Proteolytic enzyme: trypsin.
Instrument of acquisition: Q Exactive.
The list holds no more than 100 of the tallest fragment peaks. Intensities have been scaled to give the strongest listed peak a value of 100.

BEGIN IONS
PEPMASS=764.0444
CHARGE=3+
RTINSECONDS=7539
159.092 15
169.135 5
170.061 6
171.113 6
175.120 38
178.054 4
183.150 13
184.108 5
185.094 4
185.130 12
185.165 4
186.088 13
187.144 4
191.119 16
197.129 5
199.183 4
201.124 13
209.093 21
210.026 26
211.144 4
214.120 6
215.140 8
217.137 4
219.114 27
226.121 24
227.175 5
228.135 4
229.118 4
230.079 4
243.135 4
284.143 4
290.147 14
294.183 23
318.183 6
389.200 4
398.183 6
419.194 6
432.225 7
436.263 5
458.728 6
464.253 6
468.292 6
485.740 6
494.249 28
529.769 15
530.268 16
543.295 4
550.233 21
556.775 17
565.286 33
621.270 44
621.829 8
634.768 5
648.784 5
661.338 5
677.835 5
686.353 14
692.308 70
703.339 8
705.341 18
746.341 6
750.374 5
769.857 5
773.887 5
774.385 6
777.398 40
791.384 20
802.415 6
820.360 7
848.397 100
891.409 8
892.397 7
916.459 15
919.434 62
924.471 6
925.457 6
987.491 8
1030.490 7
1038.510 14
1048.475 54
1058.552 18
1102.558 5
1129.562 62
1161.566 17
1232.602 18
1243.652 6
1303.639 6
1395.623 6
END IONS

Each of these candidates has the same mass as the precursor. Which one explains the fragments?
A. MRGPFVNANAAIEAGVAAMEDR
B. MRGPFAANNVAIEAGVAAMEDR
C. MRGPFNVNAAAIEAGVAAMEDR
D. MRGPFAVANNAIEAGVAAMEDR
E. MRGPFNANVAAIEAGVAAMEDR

Answer: C, MRGPFNVNAAAIEAGVAAMEDR. Matching the b and y ions to the spectrum gives 22 for A, 18 for B, 25 for C, 18 for D and 23 for E.

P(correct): 0.99
Fragment matches: int. VA at 171.11, y1+ at 175.12, int. AI at 185.13, int. NA at 186.09, int. NV at 214.12, int. IE-CO at 215.14, int. AGV at 228.14, int. IE at 243.14, y2+ at 290.15, y3+ at 419.19, b8++ at 458.73, b9-NH3++ at 485.74, b9++ at 494.25, b10++ at 529.77, b10++ iso1 at 530.27, y4+ at 550.23, b11-NH3++ at 556.78, b11++ at 565.29, y5+ at 621.27, b12++ at 621.83, b13-NH3++ at 677.84, b13++ at 686.35, y6+ at 692.31, b6+ at 703.34, b15++ at 750.37, y7+ at 791.38, b7+ at 802.42, y8+ at 848.40, b8+ at 916.46, y9+ at 919.43, b9+ at 987.49, y10+ at 1048.48, b11+ at 1129.56, y11+ at 1161.57, y12+ at 1232.60, y13+ at 1303.64